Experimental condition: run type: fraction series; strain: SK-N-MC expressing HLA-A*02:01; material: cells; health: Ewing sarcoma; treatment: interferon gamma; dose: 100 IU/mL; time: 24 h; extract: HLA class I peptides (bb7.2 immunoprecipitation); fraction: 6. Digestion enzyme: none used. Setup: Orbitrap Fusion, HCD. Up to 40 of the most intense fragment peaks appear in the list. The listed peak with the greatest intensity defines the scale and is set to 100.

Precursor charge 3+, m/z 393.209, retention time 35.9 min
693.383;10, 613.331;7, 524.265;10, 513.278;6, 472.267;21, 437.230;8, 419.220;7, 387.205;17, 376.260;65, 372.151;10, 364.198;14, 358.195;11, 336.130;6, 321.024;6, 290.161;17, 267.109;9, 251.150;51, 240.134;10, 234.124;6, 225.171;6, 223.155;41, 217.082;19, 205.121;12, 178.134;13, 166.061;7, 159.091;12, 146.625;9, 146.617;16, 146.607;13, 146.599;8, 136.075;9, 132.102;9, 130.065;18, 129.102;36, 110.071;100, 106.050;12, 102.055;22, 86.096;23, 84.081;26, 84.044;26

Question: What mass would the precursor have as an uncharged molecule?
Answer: Neutral mass = 3 × (m/z − 1.00728) = 1176.605 Da.

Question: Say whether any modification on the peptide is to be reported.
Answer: No.

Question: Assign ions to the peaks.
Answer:
110.071	immonium H
251.150	b2+
223.155	a2+
84.081	immonium K-NH3
84.044	immonium E-H2O
86.096	immonium L/I
102.055	immonium E
472.267	b7++
217.082	y2-H2O+
387.205	precursor-H2O+++
106.050	y1+
159.091	immonium W
693.383	b5+
372.151	y3+
267.109	internal-HE
437.230	b3+
613.331	y5+
419.220	b3-H2O+

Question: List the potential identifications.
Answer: HLWQKIHES
Match confidence: 0.99
Could also be: none in contention

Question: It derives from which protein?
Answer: Pre-mRNA-processing-splicing factor 8 (PRPF8, Q6P2Q9), residues 1580 to 1588.